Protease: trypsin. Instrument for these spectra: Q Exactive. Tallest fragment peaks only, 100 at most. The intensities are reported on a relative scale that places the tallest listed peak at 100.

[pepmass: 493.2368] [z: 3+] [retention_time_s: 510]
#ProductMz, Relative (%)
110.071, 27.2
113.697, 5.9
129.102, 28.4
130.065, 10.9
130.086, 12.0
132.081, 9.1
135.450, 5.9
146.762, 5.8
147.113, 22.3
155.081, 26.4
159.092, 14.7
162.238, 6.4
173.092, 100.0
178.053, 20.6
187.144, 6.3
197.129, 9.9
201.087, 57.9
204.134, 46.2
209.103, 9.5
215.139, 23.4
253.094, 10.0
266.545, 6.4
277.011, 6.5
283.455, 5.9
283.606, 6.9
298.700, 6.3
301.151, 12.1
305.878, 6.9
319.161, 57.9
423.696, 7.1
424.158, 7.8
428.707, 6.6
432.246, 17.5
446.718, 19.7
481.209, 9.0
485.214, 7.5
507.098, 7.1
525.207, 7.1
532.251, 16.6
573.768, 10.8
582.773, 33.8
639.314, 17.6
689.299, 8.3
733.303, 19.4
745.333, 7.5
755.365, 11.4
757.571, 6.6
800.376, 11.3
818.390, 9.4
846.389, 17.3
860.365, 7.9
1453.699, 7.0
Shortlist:
  AEITGNHDAHLN[Deamidated]GK, probability 99%
Modifications: deamidation on N12
Precursor error: -4.8 ppm
Intensity explained: 66%
Cleavages seen: 9 of 13
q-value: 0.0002
Precursor neutral mass: 1476.689 Da
Explained peaks:
  147.113 y1 +K
  204.134 y2 +G
  319.161 y3 +N[Deamidated]
  432.246 y4 +L
  755.365 y7 +DAH
  446.718 y8(2+) +H
  532.251 y10(2+) +GN
  582.773 y11(2+) +T
  639.314 y12(2+) +I
  201.087 b2 +AE
  129.102 y1-H2O
  130.086 y1-NH3
  301.151 y3-H2O
  573.768 y11-H2O(2+)
  173.092 a2
  187.144 int(IT-CO)
  197.129 int(IT-H2O)
  209.103 int(AH)
  215.139 int(IT)
  253.094 int(HD)
  424.158 int(GNHD)
  110.071 H immonium